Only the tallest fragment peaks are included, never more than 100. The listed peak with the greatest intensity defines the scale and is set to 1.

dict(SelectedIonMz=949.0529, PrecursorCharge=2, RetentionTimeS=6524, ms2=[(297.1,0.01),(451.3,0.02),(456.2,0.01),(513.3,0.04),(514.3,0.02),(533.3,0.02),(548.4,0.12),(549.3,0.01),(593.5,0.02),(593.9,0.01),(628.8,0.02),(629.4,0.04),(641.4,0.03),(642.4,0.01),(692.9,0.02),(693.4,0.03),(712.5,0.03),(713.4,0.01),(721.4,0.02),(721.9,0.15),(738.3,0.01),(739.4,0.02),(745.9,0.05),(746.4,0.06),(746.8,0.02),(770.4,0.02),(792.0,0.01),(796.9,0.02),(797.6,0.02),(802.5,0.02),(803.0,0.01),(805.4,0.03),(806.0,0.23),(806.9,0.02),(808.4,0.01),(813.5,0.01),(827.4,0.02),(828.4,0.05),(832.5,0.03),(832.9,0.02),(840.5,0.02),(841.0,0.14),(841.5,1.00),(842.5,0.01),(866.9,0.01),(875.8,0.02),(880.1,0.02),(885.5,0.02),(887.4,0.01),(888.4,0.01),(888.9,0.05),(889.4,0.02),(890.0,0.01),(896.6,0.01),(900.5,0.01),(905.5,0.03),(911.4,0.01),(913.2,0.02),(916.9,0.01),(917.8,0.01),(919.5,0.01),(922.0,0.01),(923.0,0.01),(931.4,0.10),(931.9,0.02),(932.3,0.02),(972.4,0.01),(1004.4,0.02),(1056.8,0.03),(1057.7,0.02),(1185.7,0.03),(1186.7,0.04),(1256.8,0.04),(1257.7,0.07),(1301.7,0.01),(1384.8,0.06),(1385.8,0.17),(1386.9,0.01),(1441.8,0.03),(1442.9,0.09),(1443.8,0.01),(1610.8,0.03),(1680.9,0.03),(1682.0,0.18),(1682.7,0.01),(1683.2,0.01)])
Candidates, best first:
* (+304.21)-LLLADLLEAQGPAAPT (85%)
Calculated mass: 1896.0893 Da | Precursor mass error: +1.0 ppm | Protein: Uncharacterized protein (KY5_2021, A0A291Q5P7) | Taxon: Streptomyces formicae | Precursor neutral mass: 1896.091 Da | Cleavage: one end was not made by the enzyme | Order not fixed by the main ion series: L1-L7, P12-A14, P15-T16
Fragment annotation: y6 (513.3); y7 (641.4); y7 13C (642.4); y8 (712.5); y8 13C (713.4); y9 (841.5); y9 13C (842.5); b7 (1056.8); b7 13C (1057.7); b8 (1185.7); b9 (1256.8); b10 (1384.8); b11 (1441.8); b14 (1680.9)

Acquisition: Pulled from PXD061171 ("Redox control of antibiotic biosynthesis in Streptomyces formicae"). Sample source (organism): Streptomyces formicae. The proteins were cleaved with trypsin. Acquisition: CID on Orbitrap Eclipse. Fragment m/z values are accurate only to about 0.5.